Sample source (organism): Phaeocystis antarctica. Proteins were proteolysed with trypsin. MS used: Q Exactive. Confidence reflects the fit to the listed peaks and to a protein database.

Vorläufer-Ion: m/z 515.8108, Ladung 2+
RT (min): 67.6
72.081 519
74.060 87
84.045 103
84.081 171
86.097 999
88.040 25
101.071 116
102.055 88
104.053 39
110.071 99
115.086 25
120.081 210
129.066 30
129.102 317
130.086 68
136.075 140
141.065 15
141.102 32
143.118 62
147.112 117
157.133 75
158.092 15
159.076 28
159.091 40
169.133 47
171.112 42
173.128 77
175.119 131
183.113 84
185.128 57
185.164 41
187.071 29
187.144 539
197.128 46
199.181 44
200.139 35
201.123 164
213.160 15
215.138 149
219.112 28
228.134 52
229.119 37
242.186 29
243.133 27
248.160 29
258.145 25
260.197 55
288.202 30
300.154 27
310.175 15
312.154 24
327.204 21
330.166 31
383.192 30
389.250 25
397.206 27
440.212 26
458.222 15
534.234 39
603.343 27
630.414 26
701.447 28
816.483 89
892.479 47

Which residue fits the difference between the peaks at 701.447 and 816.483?
Delta = 115.036; match: aspartate (D) (residue mass 115.027).

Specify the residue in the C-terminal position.
K = lysine.

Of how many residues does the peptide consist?
Residues: 10.

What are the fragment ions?
72.081 immonium V | 74.060 a1 | 84.081 immonium K-NH3 | 86.097 immonium L/I | 88.040 immonium D | 129.102 y1-H2O | 130.086 y1-NH3 | 141.065 int TG-H2O | 147.112 y1 | 157.133 int AL-CO | 159.076 int TG | 185.128 int AL | 185.164 int VL-CO | 187.071 int DA | 187.144 a2 | 197.128 b2-H2O | 201.123 int LD-CO | 213.160 int VL | 215.138 b2 | 229.119 int LD | 242.186 y2-H2O | 258.145 int TGV | 260.197 y2 | 300.154 int LDA | 312.154 b3-H2O | 330.166 b3 | 383.192 b4-H2O | 630.414 y6 | 701.447 y7 | 816.483 y8

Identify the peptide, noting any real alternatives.
1) TLDALTGVLK: very strong, 99%

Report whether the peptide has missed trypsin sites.
Missed cleavages: none.

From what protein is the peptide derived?
Uncharacterized protein (PANT1444_LOCUS2312, A0A7S0E0D3), residues 135 to 144.

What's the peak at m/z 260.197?
That's y2 at m/z 260.197, in other words the last 2 residues (LK), charge 1+.